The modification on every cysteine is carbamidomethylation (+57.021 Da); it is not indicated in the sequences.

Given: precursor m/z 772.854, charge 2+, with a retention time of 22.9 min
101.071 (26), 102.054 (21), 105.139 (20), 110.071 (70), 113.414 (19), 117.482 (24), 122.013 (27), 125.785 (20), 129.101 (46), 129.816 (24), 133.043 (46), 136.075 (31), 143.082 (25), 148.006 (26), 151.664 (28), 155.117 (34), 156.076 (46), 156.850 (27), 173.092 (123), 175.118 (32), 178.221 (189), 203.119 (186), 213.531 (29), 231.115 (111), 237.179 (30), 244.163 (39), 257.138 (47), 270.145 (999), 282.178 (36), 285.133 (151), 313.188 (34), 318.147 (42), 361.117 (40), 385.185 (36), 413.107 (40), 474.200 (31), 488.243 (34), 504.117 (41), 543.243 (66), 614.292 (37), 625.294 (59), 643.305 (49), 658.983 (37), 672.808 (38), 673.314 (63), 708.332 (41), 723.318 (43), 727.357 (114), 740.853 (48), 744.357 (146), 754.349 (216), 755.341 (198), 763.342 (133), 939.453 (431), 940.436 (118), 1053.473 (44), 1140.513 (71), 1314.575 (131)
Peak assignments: 385.185 (y4); 543.243 (y6 +GT); 614.292 (y7 +A); 727.357 (y8 +L); 939.453 (y10 +PD); 1053.473 (y11 +N); 1140.513 (y12 +S); 1314.575 (y14 +SS); 723.318 (y15 2+ +M); 231.115 (b2 +VM); 318.147 (b3 +S); 143.082 (y2-H2O); 474.200 (b5-H2O); 203.119 (a2); 110.071 (Imm-H)
Proposed sequence: VMSSSNPDLAGTHSAA
Reliability: very high
Calculated mass: 1543.6937 Da | Share of listed intensity explained: 29% | Backbone bonds with an ion: 10 of 15 | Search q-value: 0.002 | Neutral mass: 1543.693 Da | Stretches of unproven order: P7-D8, G11-T12, H13-A16

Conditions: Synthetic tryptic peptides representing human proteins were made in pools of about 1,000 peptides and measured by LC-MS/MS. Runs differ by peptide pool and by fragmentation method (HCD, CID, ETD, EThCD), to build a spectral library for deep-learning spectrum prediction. Recorded for this sample: run type: standard; material: synthetic tryptic peptide pool. Mass spectrometer: Orbitrap Fusion ETD. Fragmentation method: HCD. The sample consists of synthetic peptides.